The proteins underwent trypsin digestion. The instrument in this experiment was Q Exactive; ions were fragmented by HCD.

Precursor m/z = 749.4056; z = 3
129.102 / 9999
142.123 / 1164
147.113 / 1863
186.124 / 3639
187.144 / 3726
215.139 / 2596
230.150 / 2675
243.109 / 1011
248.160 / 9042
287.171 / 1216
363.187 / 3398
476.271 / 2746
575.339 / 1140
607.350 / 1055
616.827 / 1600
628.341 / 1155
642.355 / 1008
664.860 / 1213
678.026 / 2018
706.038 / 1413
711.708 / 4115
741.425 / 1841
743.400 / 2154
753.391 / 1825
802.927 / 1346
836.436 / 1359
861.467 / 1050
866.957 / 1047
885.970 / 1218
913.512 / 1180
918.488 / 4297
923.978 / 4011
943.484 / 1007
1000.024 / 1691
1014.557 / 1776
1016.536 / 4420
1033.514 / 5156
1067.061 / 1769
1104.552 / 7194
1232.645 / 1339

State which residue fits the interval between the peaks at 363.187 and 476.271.
Difference 113.084, in line with leucine or isoleucine (L/I) (residue mass 113.084).

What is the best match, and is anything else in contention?
1. ITGKNQVTATKADGGTQVIDTK, 99%

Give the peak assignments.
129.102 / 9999 y(1)-H2O
142.123 / 1164 ?
147.113 / 1863 y(1)
186.124 / 3639 int GK
187.144 / 3726 a(2)
215.139 / 2596 b(2)
230.150 / 2675 y(2)-H2O
243.109 / 1011 int NQ
248.160 / 9042 y(2)
287.171 / 1216 int TGK
363.187 / 3398 y(3)
476.271 / 2746 y(4)
575.339 / 1140 y(5)
607.350 / 1055 b(12)++
616.827 / 1600 y(12)++
628.341 / 1155 ?
642.355 / 1008 b(6)
664.860 / 1213 b(13)++
678.026 / 2018 y(20)+++
706.038 / 1413 ?
711.708 / 4115 y(21)+++
741.425 / 1841 b(7)
743.400 / 2154 parent-H2O+++
753.391 / 1825 y(15)++
802.927 / 1346 y(16)++
836.436 / 1359 b(17)++
861.467 / 1050 y(8)
866.957 / 1047 y(17)++
885.970 / 1218 b(18)++
913.512 / 1180 b(9)
918.488 / 4297 y(9)
923.978 / 4011 y(18)++
943.484 / 1007 ?
1000.024 / 1691 b(20)++
1014.557 / 1776 b(10)
1016.536 / 4420 y(20)++
1033.514 / 5156 y(10)
1067.061 / 1769 y(21)++
1104.552 / 7194 y(11)
1232.645 / 1339 y(12)